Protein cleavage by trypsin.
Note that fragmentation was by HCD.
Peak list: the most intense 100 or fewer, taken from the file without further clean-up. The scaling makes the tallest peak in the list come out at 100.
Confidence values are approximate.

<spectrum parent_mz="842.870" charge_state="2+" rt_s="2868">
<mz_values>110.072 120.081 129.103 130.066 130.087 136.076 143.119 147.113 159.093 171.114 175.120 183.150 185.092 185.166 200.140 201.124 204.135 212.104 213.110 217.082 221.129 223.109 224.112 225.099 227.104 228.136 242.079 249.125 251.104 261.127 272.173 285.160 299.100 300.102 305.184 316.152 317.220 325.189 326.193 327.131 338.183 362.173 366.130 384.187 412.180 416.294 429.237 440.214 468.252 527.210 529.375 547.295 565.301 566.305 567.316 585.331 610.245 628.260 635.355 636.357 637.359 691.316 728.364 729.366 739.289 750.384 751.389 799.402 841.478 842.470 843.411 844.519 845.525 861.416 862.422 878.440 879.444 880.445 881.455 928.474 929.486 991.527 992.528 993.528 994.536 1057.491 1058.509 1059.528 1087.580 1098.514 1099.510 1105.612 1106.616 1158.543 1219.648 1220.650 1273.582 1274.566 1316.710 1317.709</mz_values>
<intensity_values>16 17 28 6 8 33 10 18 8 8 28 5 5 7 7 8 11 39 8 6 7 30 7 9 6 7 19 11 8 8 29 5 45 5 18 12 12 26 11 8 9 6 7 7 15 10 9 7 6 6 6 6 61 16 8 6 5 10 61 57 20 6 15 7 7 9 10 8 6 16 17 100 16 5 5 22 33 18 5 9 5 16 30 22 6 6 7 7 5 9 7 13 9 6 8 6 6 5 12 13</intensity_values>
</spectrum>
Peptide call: SN[Ammonia-loss]GGLDTEEAYPYTGK
How sure: 0.70
Precursor neutral mass: 1683.725 Da
Interpreted peaks: {"565.30": "y5", "299.10": "b4", "136.08": "imm. Y", "129.10": "y1-H2O", "242.08": "b3", "305.18": "y3", "147.11": "y1", "566.31": "y5 13C", "412.18": "b5", "728.36": "y6", "204.14": "y2", "628.26": "b7", "799.40": "y7", "130.09": "y1-NH3", "739.29": "b8-H2O", "228.14": "internal GGL", "384.19": "a5", "729.37": "y6 13C", "362.17": "internal PYT", "1057.49": "y9", "1158.54": "y10", "527.21": "b6", "547.30": "y5-H2O", "468.25": "y4", "300.10": "b4 13C", "610.25": "b7-H2O"}